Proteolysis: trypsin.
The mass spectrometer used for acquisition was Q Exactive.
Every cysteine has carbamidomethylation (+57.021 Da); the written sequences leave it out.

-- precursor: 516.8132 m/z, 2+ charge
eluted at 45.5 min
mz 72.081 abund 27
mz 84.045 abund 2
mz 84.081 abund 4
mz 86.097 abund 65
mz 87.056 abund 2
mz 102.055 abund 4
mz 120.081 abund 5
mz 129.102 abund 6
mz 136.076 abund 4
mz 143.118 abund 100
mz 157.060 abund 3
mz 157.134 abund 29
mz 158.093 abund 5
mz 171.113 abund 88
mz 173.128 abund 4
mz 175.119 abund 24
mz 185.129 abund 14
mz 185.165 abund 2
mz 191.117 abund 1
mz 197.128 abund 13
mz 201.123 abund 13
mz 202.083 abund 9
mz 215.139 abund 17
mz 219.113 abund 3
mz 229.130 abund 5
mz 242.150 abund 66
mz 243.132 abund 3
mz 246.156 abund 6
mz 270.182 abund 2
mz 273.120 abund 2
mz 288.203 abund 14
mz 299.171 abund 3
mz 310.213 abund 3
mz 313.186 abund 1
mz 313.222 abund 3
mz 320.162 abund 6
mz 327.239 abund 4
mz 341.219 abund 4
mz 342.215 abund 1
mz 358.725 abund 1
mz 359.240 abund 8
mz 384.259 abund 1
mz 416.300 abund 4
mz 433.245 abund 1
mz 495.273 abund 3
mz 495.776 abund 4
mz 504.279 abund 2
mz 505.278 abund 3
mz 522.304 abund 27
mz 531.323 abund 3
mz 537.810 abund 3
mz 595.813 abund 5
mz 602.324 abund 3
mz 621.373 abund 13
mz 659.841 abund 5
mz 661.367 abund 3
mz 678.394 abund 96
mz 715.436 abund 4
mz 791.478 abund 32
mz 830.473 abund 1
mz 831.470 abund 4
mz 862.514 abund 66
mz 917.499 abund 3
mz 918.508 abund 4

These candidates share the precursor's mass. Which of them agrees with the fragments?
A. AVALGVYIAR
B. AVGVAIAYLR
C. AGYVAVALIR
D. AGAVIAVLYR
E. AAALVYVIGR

Option A. Matched b and y fragment ions: 10 for A, 5 for B, 2 for C, 3 for D and 1 for E.

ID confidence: high
Fragment matches:
y1	175.119
y2	246.156
y3	359.240
y4	522.304
y5	621.373
y6	678.394
y7	791.478
y8	862.514
b2	171.113
b3	242.150
y1-NH3	158.093
y2-NH3	229.130
y3-NH3	342.215
y4-NH3	505.278
y6-NH3	661.367
a2	143.118
int(AL-CO)	157.134
int(AL)	185.129
int(LGV)	270.182
int(GVY)	320.162
int(VALG)	341.219
int(LGVY)	433.245
immonium V	72.081
immonium L/I	86.097
immonium Y	136.076